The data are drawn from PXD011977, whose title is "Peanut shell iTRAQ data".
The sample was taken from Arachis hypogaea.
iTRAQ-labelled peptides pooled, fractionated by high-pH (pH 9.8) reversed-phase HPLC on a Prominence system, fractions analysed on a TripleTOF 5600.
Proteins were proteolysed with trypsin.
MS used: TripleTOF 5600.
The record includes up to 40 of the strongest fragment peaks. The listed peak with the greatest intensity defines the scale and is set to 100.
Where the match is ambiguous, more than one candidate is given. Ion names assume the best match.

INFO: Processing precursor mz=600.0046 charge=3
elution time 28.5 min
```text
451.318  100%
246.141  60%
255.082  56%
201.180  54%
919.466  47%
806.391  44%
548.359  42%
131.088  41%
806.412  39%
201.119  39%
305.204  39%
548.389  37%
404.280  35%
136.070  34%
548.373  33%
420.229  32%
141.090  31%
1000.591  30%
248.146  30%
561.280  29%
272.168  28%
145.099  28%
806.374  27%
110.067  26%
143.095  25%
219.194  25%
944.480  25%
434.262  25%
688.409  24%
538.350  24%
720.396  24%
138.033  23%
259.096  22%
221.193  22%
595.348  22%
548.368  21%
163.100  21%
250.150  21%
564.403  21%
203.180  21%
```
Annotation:
* 451.318 = y1
* 564.403 = y2
* 434.262 = b1
* 806.391 = b4
* 919.466 = b5
Best hit: (itraq8)-EQEDLLSDLK(itraq8) 0.99
Mods: an iTRAQ 8-plex tag on the N-terminus and an iTRAQ 8-plex tag on K10 | Calculated mass: 1796.9981 Da | Matched intensity: 18%